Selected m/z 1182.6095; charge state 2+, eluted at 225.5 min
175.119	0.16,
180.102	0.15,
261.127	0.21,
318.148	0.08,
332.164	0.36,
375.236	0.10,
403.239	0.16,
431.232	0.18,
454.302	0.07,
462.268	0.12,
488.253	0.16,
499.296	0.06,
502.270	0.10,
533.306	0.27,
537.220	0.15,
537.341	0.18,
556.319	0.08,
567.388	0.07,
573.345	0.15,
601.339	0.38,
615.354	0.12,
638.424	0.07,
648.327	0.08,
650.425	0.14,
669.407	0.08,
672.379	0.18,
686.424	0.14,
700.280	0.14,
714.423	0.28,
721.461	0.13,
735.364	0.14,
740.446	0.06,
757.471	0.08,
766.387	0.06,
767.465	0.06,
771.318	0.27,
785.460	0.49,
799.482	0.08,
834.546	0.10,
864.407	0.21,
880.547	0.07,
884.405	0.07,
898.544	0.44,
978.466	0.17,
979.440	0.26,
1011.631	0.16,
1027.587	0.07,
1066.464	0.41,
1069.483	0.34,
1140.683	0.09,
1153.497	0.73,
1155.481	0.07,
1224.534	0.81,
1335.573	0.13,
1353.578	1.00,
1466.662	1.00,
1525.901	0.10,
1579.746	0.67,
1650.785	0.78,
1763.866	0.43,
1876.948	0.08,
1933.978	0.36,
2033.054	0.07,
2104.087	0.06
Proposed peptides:
* LM[Oxidation]AVGLLALLEASSDESDASSLR (0.90)
Modifications: oxidation on M2; Calculated monoisotopic mass: 2363.1890 Da; Precursor mass error: +6.5 ppm; Matched intensity: 81%; Bond coverage: 20 of 22
What each peak is:
- y1, 175.119
- y3, 375.236
- y4, 462.268
- y5, 533.306
- y6, 648.327
- y7, 735.364
- y8, 864.407
- y9, 979.440
- y10, 1066.464
- y11, 1153.497
- y12, 1224.534
- y13, 1353.578
- y14, 1466.662
- y15, 1579.746
- y16, 1650.785
- y17, 1763.866
- y18, 1876.948
- y19, 1933.978
- y20, 2033.054
- y21, 2104.087
- b2, 261.127
- b3, 332.164
- b4, 431.232
- b5, 488.253
- b6, 601.339
- b7, 714.423
- b8, 785.460
- b9, 898.544
- b10, 1011.631
- b11, 1140.683
- y13-H2O, 1335.573
- b6-CH4SO, 537.341
- b7-CH4SO, 650.425
- b8-CH4SO, 721.461
- b9-CH4SO, 834.546
- a4, 403.239
- a6, 573.345
- a7, 686.424
- M[Oxidation]AV internal, 318.148

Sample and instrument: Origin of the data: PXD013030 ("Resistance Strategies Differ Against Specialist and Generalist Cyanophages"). Sample conditions: organism: Synechococcus; treatment: cyanophage infection. Enzyme used for proteolysis: trypsin. These are HCD spectra acquired on Q Exactive.